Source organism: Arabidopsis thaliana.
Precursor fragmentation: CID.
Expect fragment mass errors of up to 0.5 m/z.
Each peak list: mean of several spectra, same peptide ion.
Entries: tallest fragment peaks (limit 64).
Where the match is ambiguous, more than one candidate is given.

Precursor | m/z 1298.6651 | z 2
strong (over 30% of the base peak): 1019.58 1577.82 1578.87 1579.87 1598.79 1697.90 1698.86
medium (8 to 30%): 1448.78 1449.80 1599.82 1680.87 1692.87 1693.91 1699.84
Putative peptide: [+304.2054]-TVGNEVDEETGYVPVIC[+57.0215]AIAR
Conf.: strong
Modifications: an iTRAQ 8-plex tag on the N-terminus and carbamidomethylation on C17 | Calculated mass: 2595.3157 Da | Cleavages seen: 5 of 20
Explained peaks:
1019.58  b7
1448.78  y13
1449.80  y13+i
1577.82  y14
1578.87  y14+i
1598.79  b12
1599.82  b12+i
1680.87  b13-NH3
1692.87  y15
1693.91  y15+i
1697.90  b13
1698.86  b13+i